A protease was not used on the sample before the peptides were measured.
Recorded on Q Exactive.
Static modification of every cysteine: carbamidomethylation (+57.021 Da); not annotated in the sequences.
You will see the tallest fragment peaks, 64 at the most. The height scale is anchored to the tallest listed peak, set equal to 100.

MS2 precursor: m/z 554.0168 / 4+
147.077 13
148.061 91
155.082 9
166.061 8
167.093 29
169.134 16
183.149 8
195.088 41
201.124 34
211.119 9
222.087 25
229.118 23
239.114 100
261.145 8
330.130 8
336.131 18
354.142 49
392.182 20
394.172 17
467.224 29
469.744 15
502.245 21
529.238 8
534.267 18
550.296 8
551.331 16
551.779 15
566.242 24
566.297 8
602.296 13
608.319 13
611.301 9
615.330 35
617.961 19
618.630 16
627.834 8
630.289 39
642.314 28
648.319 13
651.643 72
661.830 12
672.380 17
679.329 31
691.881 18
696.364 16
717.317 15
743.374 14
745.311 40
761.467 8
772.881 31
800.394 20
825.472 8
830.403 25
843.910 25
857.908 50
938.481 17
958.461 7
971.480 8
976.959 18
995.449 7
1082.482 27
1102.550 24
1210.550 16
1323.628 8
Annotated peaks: y(1) at 148.061, a(2) at 211.119, b(2) at 239.114, y(2) at 261.145, b(3)-18 at 336.131, b(3) at 354.142, int(DLY) at 392.182, b(4) at 467.224, int(HDLY) at 529.238, a(5) at 602.296, b(5) at 630.289, b(11)^2+ at 648.319, b(16)^3+ at 651.643, b(6) at 743.374, b(8) at 958.461, b(16)^2+ at 976.959
Leading candidate: THDLYIQSHISENREEIE [99%]
PTMs: none
Formula: C94H145N27O35
Precursor error: -0.7 ppm
Bonds covered: 9 of 17
Source protein: Guanine deaminase (Gda, Q9R111)
Residues: 232-249
Species: Mus musculus
Neutral mass: 2212.038 Da